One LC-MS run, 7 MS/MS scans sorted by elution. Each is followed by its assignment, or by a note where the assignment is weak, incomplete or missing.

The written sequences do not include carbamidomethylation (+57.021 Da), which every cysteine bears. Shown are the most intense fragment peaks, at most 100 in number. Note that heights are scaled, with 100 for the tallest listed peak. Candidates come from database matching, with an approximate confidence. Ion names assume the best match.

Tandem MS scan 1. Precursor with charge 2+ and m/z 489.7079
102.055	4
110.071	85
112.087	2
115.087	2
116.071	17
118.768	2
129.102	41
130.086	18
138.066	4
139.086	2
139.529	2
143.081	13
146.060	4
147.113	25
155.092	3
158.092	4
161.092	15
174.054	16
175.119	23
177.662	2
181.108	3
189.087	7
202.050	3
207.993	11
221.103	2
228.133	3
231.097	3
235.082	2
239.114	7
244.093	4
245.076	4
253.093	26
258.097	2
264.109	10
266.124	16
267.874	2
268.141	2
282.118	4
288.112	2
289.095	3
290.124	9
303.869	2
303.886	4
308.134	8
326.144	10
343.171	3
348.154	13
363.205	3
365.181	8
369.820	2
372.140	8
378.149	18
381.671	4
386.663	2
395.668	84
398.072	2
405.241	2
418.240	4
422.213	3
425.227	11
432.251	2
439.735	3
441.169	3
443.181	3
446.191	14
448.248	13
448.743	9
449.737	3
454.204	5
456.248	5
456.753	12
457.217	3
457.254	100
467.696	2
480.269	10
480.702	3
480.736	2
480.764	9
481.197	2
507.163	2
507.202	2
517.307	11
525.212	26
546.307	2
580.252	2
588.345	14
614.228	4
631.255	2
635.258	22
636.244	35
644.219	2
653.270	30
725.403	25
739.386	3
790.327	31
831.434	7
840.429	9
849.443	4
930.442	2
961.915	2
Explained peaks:
  147.113 y1+ +K
  365.181 y2+ +W(+31.99)
  525.212 y3+ +C
  653.270 y4+ +Q
  790.327 y5+ +H
  395.668 y5++
  446.191 y6++ +T
  189.087 b2+ +ST
  326.144 b3+ +H
  454.204 b4+ +Q
  614.228 b5+ +C
  129.102 y1-H2O+
  130.086 y1-NH3+
  348.154 y2-NH3+
  507.202 y3-H2O+
  635.258 y4-H2O+
  636.244 y4-NH3+
  308.134 b3-H2O+
  161.092 a2+
  480.702 parent-H2O++
  481.197 parent-NH3++
  221.103 int TH-H2O
  239.114 int TH
  266.124 int HQ
  289.095 int QC
  507.163 int QCW(+31.99)
  644.219 int HQCW(+31.99)
  110.071 imm. H
Sequence: STHQCW(+31.99)K (confidence 90%)

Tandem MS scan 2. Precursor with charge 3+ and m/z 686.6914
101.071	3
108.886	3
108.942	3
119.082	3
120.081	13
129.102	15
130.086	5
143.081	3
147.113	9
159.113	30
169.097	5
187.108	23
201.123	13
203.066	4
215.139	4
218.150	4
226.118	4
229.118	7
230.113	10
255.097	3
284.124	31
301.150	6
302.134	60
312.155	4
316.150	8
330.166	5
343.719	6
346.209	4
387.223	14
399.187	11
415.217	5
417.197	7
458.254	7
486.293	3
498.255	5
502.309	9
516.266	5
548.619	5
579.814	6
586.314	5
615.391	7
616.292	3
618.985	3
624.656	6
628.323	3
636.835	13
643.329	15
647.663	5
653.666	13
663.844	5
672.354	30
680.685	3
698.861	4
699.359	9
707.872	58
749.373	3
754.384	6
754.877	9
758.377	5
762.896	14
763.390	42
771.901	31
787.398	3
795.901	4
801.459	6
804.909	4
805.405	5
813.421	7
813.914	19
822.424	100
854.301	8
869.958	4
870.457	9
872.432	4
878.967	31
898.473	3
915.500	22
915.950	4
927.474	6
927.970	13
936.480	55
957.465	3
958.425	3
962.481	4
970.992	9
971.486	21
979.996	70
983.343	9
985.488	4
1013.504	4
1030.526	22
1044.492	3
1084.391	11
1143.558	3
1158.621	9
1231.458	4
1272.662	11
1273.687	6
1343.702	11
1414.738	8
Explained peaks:
  147.113 y1+ +K
  218.150 y2+ +A
  346.209 y3+ +Q
  502.309 y4+ +R
  615.391 y5+ +L
  343.719 y6++ +A
  801.459 y7+ +D
  915.500 y8+ +N
  458.254 y8++
  1030.526 y9+ +N(+0.98)
  1158.621 y10+ +K
  579.814 y10++
  1272.662 y11+ +N
  636.835 y11++
  1343.702 y12+ +A
  672.354 y12++
  1414.738 y13+ +A
  707.872 y13++
  771.901 y14++ +Q
  822.424 y15++ +T
  878.967 y16++ +L
  586.314 y16+++
  936.480 y17++ +D
  624.656 y17+++
  979.996 y18++ +S
  653.666 y18+++
  187.108 b2+ +VS
  302.134 b3+ +D
  415.217 b4+ +L
  516.266 b5+ +T
  1143.558 b11+
  129.102 y1-H2O+
  130.086 y1-NH3+
  201.123 y2-NH3+
  898.473 y8-NH3+
  1013.504 y9-NH3+
  628.323 y11-NH3++
  663.844 y12-NH3++
  698.861 y13-H2O++
  699.359 y13-NH3++
  762.896 y14-H2O++
  763.390 y14-NH3++
  813.421 y15-H2O++
  813.914 y15-NH3++
  869.958 y16-H2O++
  870.457 y16-NH3++
  927.474 y17-H2O++
  927.970 y17-NH3++
  970.992 y18-H2O++
  971.486 y18-NH3++
  169.097 b2-H2O+
  284.124 b3-H2O+
  498.255 b5-H2O+
  159.113 a2+
  387.223 a4+
  680.685 parent-H2O+++
  143.081 int AA
  203.066 int SD
  215.139 int LT
  229.118 int DL
  230.113 int TQ
  301.150 int TQA
  312.155 int DLT-H2O
  316.150 int SDL
  330.166 int DLT
  417.197 int SDLT
  101.071 imm. Q
Sequence: VSDLTQAANKN(+0.98)NDALRQAK (confidence 99%)

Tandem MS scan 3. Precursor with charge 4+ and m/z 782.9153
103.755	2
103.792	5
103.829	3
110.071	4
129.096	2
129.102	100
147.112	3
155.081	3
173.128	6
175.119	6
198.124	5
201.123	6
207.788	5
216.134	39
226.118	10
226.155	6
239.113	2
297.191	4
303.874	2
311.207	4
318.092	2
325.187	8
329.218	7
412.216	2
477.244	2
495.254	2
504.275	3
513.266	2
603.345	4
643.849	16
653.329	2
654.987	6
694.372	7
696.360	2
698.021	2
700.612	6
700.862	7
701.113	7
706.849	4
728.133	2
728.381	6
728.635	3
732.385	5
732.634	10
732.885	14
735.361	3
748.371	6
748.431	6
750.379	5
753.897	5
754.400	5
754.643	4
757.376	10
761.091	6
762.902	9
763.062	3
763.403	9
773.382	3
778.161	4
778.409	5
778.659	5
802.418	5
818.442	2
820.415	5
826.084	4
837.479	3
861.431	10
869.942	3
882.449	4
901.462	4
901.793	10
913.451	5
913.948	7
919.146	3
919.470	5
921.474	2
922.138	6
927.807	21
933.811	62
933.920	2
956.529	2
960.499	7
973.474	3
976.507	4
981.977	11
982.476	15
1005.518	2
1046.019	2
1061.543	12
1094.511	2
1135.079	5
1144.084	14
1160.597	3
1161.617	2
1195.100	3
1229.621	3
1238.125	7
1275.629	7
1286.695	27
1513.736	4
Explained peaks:
  175.119 y1+ +R
  504.275 y4+ +TVE
  603.345 y5+ +V
  732.385 y6+ +E
  861.431 y7+ +E
  960.499 y8+ +V
  1061.543 y9+ +T
  1286.695 y11+ +PK
  643.849 y11++
  694.372 y12++ +T
  762.902 y13++ +H
  820.415 y14++ +D
  913.451 y16++ +AD
  981.977 y17++ +H
  654.987 y17+++
  1046.019 y18++ +K
  1144.084 y20++ +PV
  763.062 y20+++
  1238.125 y22++ +ST
  882.449 y24+++ +AV
  901.462 y25+++ +G
  933.811 y26+++ +P
  700.612 y26++++
  976.507 y27+++ +K
  732.634 y27++++
  1005.518 y28+++ +S
  201.123 b2+ +IS
  329.218 b3+ +K
  802.418 b16++
  921.474 b18++ +HT
  753.897 y13-H2O++
  973.474 y17-NH3++
  1135.079 y20-H2O++
  1229.621 y22-NH3++
  311.207 b3-H2O+
  173.128 a2+
  778.161 parent-H2O++++
  778.409 parent-NH3++++
  155.081 int PG
  198.124 int SK-H2O
  216.134 int SK
  226.118 int PGA
  226.155 int KP
  239.113 int HT
  325.187 int PGAV
  412.216 int PGAVS
  513.266 int PGAVST
  110.071 imm. H
  700.862 y26++++ M+1
  701.113 y26++++ M+2
  732.885 y27++++ M+1
  754.400 y13-H2O++ M+1
  763.403 y20+++ M+1
  778.659 parent-NH3++++ M+1
  901.793 y25+++ M+1
  913.948 y16++ M+1
  982.476 y17++ M+1
Sequence: ISKPGAVSTPVKHADDHTPKTVEEVTVER with an M+1 precursor (confidence 99%)

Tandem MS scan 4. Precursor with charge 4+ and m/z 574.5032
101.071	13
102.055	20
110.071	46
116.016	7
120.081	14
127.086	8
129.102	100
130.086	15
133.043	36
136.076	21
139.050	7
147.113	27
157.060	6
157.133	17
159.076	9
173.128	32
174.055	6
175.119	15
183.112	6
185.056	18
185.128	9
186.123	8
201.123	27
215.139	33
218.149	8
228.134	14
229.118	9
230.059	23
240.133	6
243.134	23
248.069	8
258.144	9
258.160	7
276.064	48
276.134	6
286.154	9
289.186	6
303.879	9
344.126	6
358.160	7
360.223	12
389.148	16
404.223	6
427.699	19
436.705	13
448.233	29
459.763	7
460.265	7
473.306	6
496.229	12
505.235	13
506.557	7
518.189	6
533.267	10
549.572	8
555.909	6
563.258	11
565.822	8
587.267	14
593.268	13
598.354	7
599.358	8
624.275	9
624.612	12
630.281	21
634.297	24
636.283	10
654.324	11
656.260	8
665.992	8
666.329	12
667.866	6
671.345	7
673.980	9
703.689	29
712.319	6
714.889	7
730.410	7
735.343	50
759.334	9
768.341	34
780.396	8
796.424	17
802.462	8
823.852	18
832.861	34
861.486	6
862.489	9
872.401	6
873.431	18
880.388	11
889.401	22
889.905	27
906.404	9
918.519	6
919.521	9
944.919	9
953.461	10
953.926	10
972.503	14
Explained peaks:
  175.119 y1+ +R
  448.233 y3+ +LC
  563.258 y4+ +D
  634.297 y5+ +A
  735.343 y6+ +T
  872.401 y7+ +H
  436.705 y7++
  505.235 y8++ +H
  768.341 y13++
  832.861 y14++ +E
  889.401 y15++ +L
  593.268 y15+++
  953.926 y16++ +E
  636.283 y16+++
  673.980 y17+++ +L
  712.319 y18+++ +D
  276.064 b2+ +CD
  389.148 b3+ +L
  518.189 b4+ +E
  427.699 y7-H2O++
  496.229 y8-H2O++
  759.334 y13-H2O++
  823.852 y14-H2O++
  944.919 y16-H2O++
  133.043 a1+
  248.069 a2+
  358.160 int DLE
  102.055 imm. E
  110.071 imm. H
  889.905 y15++ M+1
Sequence: CDLELETN(-17.03)GRDHHTADLCR (confidence 70%)

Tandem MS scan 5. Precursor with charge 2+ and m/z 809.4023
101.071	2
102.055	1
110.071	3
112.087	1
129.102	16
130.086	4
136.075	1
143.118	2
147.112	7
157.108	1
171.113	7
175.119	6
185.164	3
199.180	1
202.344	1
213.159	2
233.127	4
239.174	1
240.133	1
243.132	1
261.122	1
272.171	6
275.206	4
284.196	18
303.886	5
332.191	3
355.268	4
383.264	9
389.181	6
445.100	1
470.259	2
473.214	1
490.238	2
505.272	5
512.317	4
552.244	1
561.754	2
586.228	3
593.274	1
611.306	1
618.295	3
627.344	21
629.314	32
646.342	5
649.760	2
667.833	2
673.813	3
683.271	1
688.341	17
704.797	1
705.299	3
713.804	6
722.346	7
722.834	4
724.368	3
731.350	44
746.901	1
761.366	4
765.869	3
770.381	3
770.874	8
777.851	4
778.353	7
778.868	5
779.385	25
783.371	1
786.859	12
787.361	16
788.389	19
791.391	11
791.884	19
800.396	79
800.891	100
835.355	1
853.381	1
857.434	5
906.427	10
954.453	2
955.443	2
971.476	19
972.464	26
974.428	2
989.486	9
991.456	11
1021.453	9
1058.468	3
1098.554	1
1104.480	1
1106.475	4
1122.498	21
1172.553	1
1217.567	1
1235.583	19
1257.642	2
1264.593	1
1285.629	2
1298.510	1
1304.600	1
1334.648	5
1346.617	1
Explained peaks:
  175.119 y1+ +R
  272.171 y2+ +P
  646.342 y4+ +W(+31.99)R
  761.366 y5+ +D
  991.456 y7+ +TE
  1106.475 y8+ +D
  731.350 y11++ +LIE
  512.317 b4+
  627.344 b5+ +D
  857.434 b7+ +TE
  972.464 b8+ +D
  1346.617 b10+ +W(+31.99)R
  673.813 b10++
  722.346 b11++ +P
  157.108 y1-H2O+
  629.314 y4-NH3+
  974.428 y7-NH3+
  722.834 y11-NH3++
  954.453 b8-H2O+
  955.443 b8-NH3+
  800.396 parent-H2O++
  800.891 parent-NH3++
  243.132 int IE
  102.055 imm. E
  112.087 imm. R-NH3
Sequence: RLIEDTEDW(+31.99)RPR (confidence 85%)

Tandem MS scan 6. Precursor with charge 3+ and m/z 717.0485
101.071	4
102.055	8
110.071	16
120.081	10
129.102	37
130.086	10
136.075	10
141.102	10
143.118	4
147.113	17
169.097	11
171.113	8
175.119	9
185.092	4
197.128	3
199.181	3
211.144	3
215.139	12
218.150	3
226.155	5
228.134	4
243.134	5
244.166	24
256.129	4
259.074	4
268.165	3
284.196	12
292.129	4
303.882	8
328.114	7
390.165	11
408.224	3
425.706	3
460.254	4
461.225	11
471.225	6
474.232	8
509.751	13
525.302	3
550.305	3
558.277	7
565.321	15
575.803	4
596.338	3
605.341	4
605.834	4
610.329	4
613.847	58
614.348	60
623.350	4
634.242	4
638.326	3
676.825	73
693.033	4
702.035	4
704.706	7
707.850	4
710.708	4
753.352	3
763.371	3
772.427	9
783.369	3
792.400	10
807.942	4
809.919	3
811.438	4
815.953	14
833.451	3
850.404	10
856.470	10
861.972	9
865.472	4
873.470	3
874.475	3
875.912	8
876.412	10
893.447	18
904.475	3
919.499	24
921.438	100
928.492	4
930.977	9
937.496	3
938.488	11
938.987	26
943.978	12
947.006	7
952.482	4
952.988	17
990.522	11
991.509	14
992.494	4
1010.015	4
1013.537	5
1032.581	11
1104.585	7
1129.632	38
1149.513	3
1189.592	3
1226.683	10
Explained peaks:
  147.113 y1+ +K
  244.166 y2+ +P
  772.427 y7+
  919.499 y8+ +F
  460.254 y8++
  1032.581 y9+ +L
  1129.632 y10+ +P
  565.321 y10++
  1226.683 y11+ +P
  613.847 y11++
  169.097 b2+ +AP
  256.129 b3+ +S
  638.326 b6+ +PRE
  792.400 b8+ +PG
  921.438 b9+ +E
  461.225 b9++
  509.751 b10++ +P
  558.277 b11++ +P
  809.919 b15++
  952.482 b18++ +PST
  129.102 y1-H2O+
  130.086 y1-NH3+
  226.155 y2-H2O+
  937.496 y17-H2O++
  893.447 b17-NH3++
  943.978 b18-NH3++
  992.494 b19-NH3++
  141.102 a2+
  228.134 a3+
  610.329 a6+
  710.708 parent-NH3+++
  185.092 int PS
  211.144 int PL
  102.055 imm. E
  120.081 imm. F
  614.348 y11++ M+1
  952.988 b18++ M+1
Sequence: APSPREPGEPPLFSRPSTPK with an M+2 precursor (confidence 99%)

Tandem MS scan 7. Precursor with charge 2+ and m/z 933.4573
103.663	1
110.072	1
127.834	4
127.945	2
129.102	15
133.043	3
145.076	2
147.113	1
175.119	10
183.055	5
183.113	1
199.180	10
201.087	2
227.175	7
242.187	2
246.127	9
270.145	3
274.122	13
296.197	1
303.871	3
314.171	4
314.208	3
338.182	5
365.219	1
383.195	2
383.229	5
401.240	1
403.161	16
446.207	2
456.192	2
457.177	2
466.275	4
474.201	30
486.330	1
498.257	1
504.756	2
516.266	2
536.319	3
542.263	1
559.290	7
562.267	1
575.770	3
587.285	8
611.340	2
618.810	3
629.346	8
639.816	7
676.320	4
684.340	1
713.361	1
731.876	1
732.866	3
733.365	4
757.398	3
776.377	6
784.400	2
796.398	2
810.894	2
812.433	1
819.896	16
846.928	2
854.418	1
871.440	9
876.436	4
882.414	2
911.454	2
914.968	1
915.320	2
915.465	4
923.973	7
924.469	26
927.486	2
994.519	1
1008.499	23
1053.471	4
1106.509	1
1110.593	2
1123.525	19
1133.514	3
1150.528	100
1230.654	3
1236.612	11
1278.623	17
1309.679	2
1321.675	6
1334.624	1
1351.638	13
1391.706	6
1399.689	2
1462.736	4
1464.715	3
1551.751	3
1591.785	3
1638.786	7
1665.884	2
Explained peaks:
  175.119 y1+ +R
  536.319 y4+ +YVV
  882.414 y7+ +CGE
  1053.471 y9+ +GN
  1150.528 y10+ +P
  575.770 y10++
  1278.623 y11+ +K
  639.816 y11++
  1391.706 y12+ +L
  1462.736 y13+ +A
  731.876 y13++
  1591.785 y14+ +E
  796.398 y14++
  274.122 b2+ +CL
  403.161 b3+ +E
  474.201 b4+ +A
  587.285 b5+ +L
  812.433 b7+ +KP
  456.192 b4-H2O+
  133.043 a1+
  246.127 a2+
  446.207 a4+
  559.290 a5+
  201.087 int EA
  242.187 int LK
  314.171 int LEA
Sequence: CLEALKPGNCGEYVVR with an M+1 precursor (confidence 99%)

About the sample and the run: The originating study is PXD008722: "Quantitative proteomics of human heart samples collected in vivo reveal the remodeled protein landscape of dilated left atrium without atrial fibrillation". Source organism: Homo sapiens. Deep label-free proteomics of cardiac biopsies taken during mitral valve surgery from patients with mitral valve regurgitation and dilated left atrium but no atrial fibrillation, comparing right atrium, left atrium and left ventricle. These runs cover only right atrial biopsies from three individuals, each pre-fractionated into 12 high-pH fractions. Sample details: material: right atrium biopsy; clinical group: mitral valve regurgitation; fraction: 4. Proteins were cut into peptides with trypsin. Setup: Q Exactive, HCD.